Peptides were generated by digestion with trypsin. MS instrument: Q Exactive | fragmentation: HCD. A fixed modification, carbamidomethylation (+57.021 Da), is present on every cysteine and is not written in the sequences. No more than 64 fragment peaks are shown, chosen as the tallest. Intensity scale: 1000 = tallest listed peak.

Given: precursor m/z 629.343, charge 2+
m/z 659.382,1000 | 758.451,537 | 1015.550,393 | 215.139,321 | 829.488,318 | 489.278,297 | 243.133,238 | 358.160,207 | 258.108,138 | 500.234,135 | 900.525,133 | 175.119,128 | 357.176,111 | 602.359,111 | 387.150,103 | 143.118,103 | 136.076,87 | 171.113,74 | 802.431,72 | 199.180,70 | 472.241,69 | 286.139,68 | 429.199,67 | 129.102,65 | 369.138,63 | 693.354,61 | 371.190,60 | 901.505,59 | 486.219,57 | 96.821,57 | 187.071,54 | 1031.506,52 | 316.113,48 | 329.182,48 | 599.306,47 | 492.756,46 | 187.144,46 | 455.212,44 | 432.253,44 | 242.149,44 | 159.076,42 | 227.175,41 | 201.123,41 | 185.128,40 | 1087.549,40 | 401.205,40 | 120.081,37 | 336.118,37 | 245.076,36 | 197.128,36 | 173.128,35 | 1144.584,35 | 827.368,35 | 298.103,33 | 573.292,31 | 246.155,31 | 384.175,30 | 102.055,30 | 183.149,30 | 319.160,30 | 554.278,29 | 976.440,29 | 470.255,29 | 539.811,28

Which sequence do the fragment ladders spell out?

Since the precursor at m/z 629.343 has charge 2+, its neutral mass is 1256.671 Da.

y ladder (C-terminus first), start = water + proton (19.018):
y1 175.119: +156.101 = R
y2 246.155: +71.036 = A
y 432.253: +186.098 = possibly W, or S + V (order not shown)
y 489.278: +57.025 = G
y 602.359: +113.081 = L/I
y 659.382: +57.023 = G
y 758.451: +99.069 = V
y 829.488: +71.037 = A
y 900.525: +71.037 = A
y 1015.550: +115.025 = D
y 1144.584: +129.034 = E
MH+ - last y ion: 113.09 = L/I

With a proton (1.007) as the starting point, the b ladder from the N-terminus reads:
b2 243.133: +242.126 = possibly E + L/I, or K + N (order not shown)
b3 358.160: +115.027 = D
b4 429.199: +71.039 = A
b5 500.234: +71.035 = A
b6 599.306: +99.072 = V

Reading, N- to C-terminus: LEDAAVGLG<186.098>AR (unresolved stretches are given as masses). Leu and Ile weigh the same, so both are written L.

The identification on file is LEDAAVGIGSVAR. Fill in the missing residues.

Gap 186.098 -> SV (186.100)
The whole peptide comes to 1256.672 Da, against 1256.671 measured.

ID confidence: 99%
Identified fragments: 175.119 y1, 246.155 y2, 432.253 y4, 489.278 y5, 602.359 y6, 659.382 y7, 758.451 y8, 829.488 y9, 900.525 y10, 1015.550 y11, 1144.584 y12, 243.133 b2, 358.160 b3, 429.199 b4, 500.234 b5, 599.306 b6, 215.139 a2, 401.205 a4, 472.241 a5, 143.118 internal-AV-CO, 159.076 internal-DA-CO, 171.113 internal-AV, 187.071 internal-DA, 242.149 internal-AAV, 245.076 internal-ED, 258.108 internal-DAA, 298.103 internal-EDA-H2O, 316.113 internal-EDA, 357.176 internal-DAAV, 387.150 internal-EDAA, 102.055 imm(E)